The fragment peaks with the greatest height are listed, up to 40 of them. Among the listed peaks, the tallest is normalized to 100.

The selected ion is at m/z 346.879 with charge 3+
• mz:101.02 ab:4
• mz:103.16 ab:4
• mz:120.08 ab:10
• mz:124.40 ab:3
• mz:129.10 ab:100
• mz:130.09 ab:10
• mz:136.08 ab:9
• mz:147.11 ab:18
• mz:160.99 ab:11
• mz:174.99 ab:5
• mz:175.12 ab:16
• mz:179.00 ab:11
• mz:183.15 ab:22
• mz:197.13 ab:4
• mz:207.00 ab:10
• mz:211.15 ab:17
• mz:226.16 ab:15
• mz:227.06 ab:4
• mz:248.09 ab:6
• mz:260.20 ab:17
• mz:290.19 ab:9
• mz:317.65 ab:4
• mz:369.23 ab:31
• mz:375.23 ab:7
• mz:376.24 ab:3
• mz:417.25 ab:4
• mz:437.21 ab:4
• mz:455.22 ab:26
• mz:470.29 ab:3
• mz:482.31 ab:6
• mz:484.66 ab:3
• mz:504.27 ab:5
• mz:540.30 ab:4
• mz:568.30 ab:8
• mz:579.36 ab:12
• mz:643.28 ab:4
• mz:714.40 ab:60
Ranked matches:
1) VPKPLEDLK [99%]
Chemical formula: C48H83N11O14
Bond coverage: 7 of 8
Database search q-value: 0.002
Protein: Protein required for maturation and assembly of cytochrome oxidase subunit II (RMD9, A6ZU74)
Protein positions: 564-572
Taxon: Saccharomyces cerevisiae
Fragment assignments:
129.10,y1-H2O
714.40,y6
455.22,internal-PLED
147.11,y1
260.20,y2
130.09,y1-NH3
568.30,internal-PLEDL
375.23,y3
504.27,y4
197.13,b2
470.29,y8²⁺

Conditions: Biological source: Saccharomyces cerevisiae. Conditions of this sample: material: mitochondria; genotype: fmp40 deletion; method: Orbitrap Exploris 480, DDA positive mode. enzyme=trypsin. Fragmentation used: HCD.